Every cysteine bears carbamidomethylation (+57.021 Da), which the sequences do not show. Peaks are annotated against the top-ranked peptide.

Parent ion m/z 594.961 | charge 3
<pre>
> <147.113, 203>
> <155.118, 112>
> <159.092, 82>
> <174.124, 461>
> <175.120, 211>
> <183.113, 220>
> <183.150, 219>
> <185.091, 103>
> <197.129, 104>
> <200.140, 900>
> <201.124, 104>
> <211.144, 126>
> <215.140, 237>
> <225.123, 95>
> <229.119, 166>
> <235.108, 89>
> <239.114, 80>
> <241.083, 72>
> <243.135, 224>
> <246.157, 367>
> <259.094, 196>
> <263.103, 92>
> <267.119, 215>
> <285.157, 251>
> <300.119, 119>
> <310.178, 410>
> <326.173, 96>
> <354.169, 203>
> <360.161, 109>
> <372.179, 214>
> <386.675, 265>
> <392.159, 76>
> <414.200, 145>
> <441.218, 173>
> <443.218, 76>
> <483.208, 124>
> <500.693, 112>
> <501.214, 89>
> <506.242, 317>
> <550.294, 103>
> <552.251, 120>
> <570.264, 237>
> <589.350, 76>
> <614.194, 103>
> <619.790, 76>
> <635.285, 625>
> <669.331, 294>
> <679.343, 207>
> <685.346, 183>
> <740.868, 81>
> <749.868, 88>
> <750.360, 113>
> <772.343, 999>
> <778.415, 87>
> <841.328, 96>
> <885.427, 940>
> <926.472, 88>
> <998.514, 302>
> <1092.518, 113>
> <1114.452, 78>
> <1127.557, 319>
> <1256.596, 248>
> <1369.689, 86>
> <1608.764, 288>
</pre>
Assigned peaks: [(175.120, "y1 +R"), (246.157, "y2 +A"), (506.242, "y4 +ME"), (635.285, "y5 +E"), (772.343, "y6 +H"), (386.675, "y6^2"), (885.427, "y7 +L"), (443.218, "y7^2"), (998.514, "y8 +I"), (1127.557, "y9 +E"), (1256.596, "y10 +E"), (1369.689, "y11 +L"), (685.346, "y11^2"), (749.868, "y12^2 +E"), (285.157, "b2 +K(fo)Q"), (414.200, "b3 +E"), (1608.764, "b13"), (740.868, "y12-H2O^2"), (441.218, "b7-NH3^2"), (215.140, "internal EL-CO"), (225.123, "internal EL-H2O"), (241.083, "internal EE-H2O"), (243.135, "internal EL"), (259.094, "internal EE"), (354.169, "internal ELE-H2O"), (372.179, "internal ELE")]
Best candidate: K(fo)QELEEILHEMEAR
How sure: good, 90%
Elemental formula: C75H123N21O27S
Calculated monoisotopic mass: 1781.8618 Da
Bonds covered: 11 of 13
Precursor neutral mass: 1781.861 Da
Residues whose order the peaks leave open: K1-Q2, M11-E12

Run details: The study's record names Homo sapiens and Mus musculus. The sample: material: testis lysate; treatment: control IgG pull-down. Digestion was done with trypsin. Tandem mass spectra were obtained on Orbitrap Fusion Lumos. The software merged each recognised isotope cluster into one peak at charge 1.